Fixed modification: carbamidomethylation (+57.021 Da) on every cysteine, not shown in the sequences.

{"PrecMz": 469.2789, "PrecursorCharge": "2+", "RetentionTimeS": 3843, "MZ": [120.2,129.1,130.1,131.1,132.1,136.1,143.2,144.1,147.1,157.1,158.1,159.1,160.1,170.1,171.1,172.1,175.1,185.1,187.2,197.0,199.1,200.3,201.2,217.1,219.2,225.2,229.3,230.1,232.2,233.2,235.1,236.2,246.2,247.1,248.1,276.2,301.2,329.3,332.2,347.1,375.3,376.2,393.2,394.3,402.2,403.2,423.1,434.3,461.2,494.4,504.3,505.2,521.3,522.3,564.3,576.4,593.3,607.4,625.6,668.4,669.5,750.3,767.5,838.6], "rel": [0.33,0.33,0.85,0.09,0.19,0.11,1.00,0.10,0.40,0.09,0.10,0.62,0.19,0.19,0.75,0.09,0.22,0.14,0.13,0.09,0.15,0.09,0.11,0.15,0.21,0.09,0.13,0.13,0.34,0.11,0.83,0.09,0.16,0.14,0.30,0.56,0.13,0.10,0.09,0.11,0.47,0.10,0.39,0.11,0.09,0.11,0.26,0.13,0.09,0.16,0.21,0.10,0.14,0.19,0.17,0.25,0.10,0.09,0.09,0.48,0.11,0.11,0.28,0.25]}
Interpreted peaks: 143.2 (a_2), 130.1 (y_1-NH3), 171.1 (b_2), 668.4 (y_5), 375.3 (y_3-H2O), 147.1 (y_1), 393.2 (y_3), 120.2 (F immonium), 129.1 (y_1-H2O), 767.5 (y_6), 838.6 (y_7), 504.3 (y_4-NH3), 246.2 (y_2), 521.3 (y_4), 669.5 (y_5 13C), 394.3 (y_3 13C), 505.2 (y_4-NH3 13C)
Matches:
* VAVFQFVK, 99%
Modified residues: none | Formula: C47H72N10O10 | Calculated mass: 936.5433 Da | Matched intensity: 44% | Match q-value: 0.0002 | Measured neutral mass: 936.543 Da | Order not fixed by the main ion series: none

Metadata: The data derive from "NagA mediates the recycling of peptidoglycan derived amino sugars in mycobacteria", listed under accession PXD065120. The sample derives from Mycolicibacterium smegmatis. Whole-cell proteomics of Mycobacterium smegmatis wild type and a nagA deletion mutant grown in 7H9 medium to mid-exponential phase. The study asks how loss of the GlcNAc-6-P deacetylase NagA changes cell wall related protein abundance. The sample: material: whole cells; medium: Middlebrook 7H9; time: mid-exponential phase (OD600 0.8); genotype: wild type. Proteins were proteolysed with trypsin. Note that the instrument was Orbitrap Fusion. Fragments were measured at unit resolution, so match them within 0.5 m/z.